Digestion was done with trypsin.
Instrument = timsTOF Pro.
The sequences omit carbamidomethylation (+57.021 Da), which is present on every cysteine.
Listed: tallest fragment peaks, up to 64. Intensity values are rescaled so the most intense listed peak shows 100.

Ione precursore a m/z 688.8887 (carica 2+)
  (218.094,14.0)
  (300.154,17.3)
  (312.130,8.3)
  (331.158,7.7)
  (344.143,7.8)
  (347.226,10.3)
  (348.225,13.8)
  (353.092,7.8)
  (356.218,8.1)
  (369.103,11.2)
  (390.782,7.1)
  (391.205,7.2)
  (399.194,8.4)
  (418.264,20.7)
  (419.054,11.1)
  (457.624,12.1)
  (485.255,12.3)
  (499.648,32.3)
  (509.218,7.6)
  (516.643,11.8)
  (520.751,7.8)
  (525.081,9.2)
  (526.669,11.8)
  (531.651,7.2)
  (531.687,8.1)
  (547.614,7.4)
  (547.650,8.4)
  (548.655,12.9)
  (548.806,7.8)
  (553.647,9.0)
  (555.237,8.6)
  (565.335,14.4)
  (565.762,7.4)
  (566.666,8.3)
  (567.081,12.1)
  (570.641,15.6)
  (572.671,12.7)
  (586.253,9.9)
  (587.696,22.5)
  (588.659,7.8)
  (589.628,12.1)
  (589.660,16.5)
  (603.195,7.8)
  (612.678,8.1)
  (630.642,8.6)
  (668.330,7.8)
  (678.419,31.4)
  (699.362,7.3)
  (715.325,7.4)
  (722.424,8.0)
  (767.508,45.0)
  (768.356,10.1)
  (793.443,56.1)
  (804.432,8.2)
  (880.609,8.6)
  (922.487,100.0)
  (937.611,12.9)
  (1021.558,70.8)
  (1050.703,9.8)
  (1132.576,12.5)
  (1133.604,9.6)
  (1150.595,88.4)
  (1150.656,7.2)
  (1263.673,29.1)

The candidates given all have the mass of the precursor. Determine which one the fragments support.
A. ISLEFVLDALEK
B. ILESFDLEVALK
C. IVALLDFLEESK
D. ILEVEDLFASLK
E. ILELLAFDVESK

Choose D, ILEVEDLFASLK. Matched b and y ions stand at 1 for A, 4 for B, 1 for C, 11 for D and 4 for E.

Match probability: 0.99
Fragment ions:
int(VED): 344.143
y3: 347.226
b3: 356.218
y4: 418.264
y5: 565.335
y6: 678.419
b6: 699.362
y7: 793.443
y8: 922.487
y9: 1021.558
y10-H2O: 1132.576
y10: 1150.595
y11: 1263.673